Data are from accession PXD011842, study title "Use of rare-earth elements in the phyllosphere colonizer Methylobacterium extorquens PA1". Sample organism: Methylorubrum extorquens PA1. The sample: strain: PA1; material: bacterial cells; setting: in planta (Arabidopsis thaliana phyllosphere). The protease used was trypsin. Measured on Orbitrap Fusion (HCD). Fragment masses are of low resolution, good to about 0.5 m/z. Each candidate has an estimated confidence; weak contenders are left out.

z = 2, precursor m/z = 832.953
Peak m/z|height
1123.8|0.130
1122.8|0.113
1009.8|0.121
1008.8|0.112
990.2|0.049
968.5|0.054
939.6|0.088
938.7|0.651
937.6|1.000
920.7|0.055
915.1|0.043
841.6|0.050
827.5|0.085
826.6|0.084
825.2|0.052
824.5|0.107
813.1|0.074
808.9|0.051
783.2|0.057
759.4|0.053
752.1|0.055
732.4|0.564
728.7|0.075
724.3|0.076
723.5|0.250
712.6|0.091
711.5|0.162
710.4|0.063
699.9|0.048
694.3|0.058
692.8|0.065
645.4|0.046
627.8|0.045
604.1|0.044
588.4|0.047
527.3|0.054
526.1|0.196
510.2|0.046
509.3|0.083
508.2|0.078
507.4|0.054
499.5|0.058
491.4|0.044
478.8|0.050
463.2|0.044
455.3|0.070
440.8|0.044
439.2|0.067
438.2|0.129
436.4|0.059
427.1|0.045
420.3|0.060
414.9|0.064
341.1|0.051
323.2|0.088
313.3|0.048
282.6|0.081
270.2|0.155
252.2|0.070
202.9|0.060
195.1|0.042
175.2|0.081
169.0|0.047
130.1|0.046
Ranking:
1) TTPATANAPEPVLQVR | strong
PTMs: none
Molecular formula: C72H121N21O24
Calculated monoisotopic mass: 1663.8893 Da
Matched intensity: 34%
Bonds covered: 4 of 15
Source protein: N-acetyltransferase (KEC54_24145, A0A2N9AK56)
Stretches of unproven order: T1-A6, P9-E10, P11-R16
Assigned peaks:
y6: 711.5
y8: 937.6
y9: 1008.8
y10: 1122.8
b8-H2O: 710.4
y1 or a2: 175.2
y6 13C: 712.6
y8 13C: 938.7